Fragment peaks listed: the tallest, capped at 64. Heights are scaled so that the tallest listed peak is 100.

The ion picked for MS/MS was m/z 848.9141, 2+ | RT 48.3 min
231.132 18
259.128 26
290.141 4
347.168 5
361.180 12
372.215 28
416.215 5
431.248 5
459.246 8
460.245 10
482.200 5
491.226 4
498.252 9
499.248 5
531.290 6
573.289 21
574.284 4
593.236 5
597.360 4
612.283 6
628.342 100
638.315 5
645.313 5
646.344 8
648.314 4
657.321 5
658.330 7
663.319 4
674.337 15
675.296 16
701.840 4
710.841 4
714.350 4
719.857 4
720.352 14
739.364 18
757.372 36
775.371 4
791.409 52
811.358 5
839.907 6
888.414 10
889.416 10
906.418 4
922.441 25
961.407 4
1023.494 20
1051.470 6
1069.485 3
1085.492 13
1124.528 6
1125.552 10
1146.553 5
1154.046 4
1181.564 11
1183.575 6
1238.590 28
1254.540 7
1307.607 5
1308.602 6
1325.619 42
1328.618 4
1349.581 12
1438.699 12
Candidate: AIM(+15.99)RTMWFAGGFHR (likely, 65%); alternatively AIMRTM(+15.99)WFAGGFHR (unlikely, 25%)
The fragments leave the site open.
Protein match: Lysophosphatidylcholine acyltransferase 1 (LPCAT1, Q8NF37); Position in protein: 101-114; Organism: Homo sapiens; Precursor neutral mass: 1695.814 Da
Assigned peaks, assuming the first: 791.409 (y(7)+), 1238.590 (b(11)+), 573.289 (y(5)+), 674.337 (y(11)-H2O++), 720.352 (b(6)+), 1181.564 (b(10)+), 888.414 (b(7)-H2O+), 889.416 (b(7)-NH3+), 459.246 (y(3)+), 1124.528 (b(9)+), 839.907 (precursor-H2O++), 499.248 (y(4)-NH3+), 906.418 (b(7)+)

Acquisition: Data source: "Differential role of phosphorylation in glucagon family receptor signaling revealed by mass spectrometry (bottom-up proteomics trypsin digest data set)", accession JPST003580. organism=Homo sapiens. Conditions of this sample: strain: FreeStyle 293-F; material: cells; treatment: glucagon (1-29); dose: 1 µM; time: 10 min. The digestion used trypsin.